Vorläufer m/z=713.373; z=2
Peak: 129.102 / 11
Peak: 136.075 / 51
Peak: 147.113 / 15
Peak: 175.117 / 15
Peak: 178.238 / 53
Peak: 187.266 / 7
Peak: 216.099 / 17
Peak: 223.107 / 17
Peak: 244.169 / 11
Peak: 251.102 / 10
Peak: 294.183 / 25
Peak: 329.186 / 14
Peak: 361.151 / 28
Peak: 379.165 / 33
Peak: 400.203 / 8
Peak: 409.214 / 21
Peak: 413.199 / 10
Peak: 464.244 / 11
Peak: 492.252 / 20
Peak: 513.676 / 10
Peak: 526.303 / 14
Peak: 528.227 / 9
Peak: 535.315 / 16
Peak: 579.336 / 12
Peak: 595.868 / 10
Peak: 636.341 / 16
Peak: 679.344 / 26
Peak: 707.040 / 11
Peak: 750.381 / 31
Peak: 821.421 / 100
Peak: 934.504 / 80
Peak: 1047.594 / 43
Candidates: {"YSQLIANNLDFK": 0.99}
Calculated mass: 1424.7300 Da
Cleavages seen: 9 of 11
Protein: Uncharacterized protein (I4F81_005648, A0ACC3BYR5)
Precursor neutral mass: 1424.731 Da
Residues whose order the peaks leave open: Y1-S2, N8-L9
Peak labels: 129.102 is y_1-18, 136.075 is imm Y, 147.113 is y_1, 216.099 is internal SQ, 223.107 is a_2, 251.102 is b_2, 294.183 is y_2, 329.186 is internal SQL, 361.151 is b_3-18, 379.165 is b_3, 409.214 is y_3, 492.252 is b_4, 636.341 is y_5, 750.381 is y_6, 821.421 is y_7, 934.504 is y_8, 1047.594 is y_9

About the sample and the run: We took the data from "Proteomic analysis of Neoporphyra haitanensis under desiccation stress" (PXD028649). The sample was obtained from Pyropia haitanensis. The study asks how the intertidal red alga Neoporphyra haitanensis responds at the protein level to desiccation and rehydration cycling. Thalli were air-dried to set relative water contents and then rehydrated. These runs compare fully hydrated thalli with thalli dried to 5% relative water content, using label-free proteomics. For digestion, trypsin was used. Fragmentation: HCD; instrument: Orbitrap Fusion Lumos.